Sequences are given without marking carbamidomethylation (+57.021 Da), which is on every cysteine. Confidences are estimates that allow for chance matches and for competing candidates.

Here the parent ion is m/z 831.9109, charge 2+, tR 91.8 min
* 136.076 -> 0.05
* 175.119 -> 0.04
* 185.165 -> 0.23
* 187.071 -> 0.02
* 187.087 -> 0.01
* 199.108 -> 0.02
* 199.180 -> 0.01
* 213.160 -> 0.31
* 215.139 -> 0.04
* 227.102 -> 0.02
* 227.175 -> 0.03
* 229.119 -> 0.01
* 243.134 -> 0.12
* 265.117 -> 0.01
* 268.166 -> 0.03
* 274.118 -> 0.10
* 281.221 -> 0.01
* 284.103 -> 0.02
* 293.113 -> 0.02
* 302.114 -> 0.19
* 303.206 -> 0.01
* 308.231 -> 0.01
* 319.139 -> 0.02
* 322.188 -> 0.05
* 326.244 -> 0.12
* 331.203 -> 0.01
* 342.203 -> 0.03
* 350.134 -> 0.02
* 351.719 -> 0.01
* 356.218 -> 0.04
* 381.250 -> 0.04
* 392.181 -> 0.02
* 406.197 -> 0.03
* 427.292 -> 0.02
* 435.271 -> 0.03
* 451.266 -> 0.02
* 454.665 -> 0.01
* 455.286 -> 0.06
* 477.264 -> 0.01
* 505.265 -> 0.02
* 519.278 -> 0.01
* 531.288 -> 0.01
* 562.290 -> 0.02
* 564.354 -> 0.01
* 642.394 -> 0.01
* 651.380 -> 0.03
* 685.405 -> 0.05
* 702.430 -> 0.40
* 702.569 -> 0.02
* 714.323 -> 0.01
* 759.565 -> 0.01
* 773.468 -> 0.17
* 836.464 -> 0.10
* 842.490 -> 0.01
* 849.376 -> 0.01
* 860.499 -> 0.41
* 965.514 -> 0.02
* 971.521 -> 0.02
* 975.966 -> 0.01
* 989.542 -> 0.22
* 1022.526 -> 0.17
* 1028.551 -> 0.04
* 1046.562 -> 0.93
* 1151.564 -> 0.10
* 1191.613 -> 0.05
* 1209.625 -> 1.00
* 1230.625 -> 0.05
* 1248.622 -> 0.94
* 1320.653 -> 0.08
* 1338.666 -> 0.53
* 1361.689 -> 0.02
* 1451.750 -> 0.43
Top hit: DWIPEGEGQSLYIR
Estimated confidence: firm, 99%
Modifications: none
Elemental formula: C75H111N19O24
Mass error: +1.4 ppm
Explained intensity: 24%
Bond coverage: 10 of 13
Protein match: Probable branched-chain-amino-acid aminotransferase (ilvE, P63512)
Species: Staphylococcus aureus
Neutral mass: 1661.807 Da
Interpreted peaks: 136.076 is Y immonium; 175.119 is y(1); 274.118 is a(2); 284.103 is b(2)-H2O; 302.114 is b(2); 451.266 is y(3); 564.354 is y(4); 651.380 is y(5); 836.464 is y(7); 965.514 is y(8); 1022.526 is y(9); 1151.564 is y(10); 1230.625 is y(11)-H2O; 1248.622 is y(11); 1361.689 is y(12)

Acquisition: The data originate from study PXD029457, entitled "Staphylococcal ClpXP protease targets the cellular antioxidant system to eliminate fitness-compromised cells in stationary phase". The sample is from Staphylococcus aureus. The proteins had been digested by trypsin. The instrument was Orbitrap Fusion Lumos.